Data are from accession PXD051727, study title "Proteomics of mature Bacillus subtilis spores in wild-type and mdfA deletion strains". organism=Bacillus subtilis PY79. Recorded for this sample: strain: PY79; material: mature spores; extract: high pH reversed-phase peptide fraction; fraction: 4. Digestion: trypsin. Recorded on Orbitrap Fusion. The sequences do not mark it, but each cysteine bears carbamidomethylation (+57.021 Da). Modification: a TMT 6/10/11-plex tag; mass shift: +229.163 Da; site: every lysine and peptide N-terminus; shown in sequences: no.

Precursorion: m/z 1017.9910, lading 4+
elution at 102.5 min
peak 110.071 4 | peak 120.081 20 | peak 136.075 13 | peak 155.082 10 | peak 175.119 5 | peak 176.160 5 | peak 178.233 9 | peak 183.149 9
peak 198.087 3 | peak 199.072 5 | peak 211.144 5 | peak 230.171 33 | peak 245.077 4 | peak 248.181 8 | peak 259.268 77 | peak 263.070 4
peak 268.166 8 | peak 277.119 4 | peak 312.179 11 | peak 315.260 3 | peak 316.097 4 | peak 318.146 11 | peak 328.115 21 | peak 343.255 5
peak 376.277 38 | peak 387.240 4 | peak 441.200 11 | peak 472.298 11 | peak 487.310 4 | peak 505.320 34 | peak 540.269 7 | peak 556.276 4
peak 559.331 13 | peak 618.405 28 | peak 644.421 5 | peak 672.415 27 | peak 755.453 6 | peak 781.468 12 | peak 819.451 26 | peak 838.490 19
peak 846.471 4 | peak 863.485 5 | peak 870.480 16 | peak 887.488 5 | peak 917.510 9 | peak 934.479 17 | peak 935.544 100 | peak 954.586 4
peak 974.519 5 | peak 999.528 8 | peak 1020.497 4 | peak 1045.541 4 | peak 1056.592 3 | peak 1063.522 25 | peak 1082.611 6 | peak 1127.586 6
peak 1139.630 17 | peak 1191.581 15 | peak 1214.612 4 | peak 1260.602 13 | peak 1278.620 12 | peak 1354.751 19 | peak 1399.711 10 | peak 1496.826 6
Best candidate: IESLM(+15.99)DEQSFEEFNQGM(+15.99)LSENPLGFPGYLEK
Conf.: firm
Modifications: oxidation on M5 and oxidation on M17 | Monoisotopic mass: 4067.9426 Da | Intensity explained: 70% | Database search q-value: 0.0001 | Protein: Acetyl-coenzyme A carboxylase carboxyl transferase subunit beta (accD, C0SP93) | Species: Bacillus subtilis | Observed mass: 4067.935 Da
Fragment assignments:
y6: 935.544
y1: 376.277
y2: 505.320
cleaved tag: 230.171
y3: 618.405
b4: 672.415
b5: 819.451
b7: 1063.522
imm(F): 120.081
y5: 838.490
b6: 934.479
y8: 1139.630
b6-CH4SO: 870.480
b8: 1191.581
b3: 559.331
imm(Y): 136.075
b9-H2O: 1260.602
b9: 1278.620
y4: 781.468
internal PGY: 318.146
b2: 472.298
internal PG: 155.082
internal PL-CO: 183.149
internal PLG: 268.166
b7-CH4SO: 999.528
b8-CH4SO: 1127.586
b5-CH4SO: 755.453
y7: 1082.611
a4: 644.421
b1: 343.255
internal PL: 211.144
internal FE: 277.119
b9-CH4SO: 1214.612
y2-H2O: 487.310
internal M(+15.99)D: 263.070
internal DE: 245.077
a1: 315.260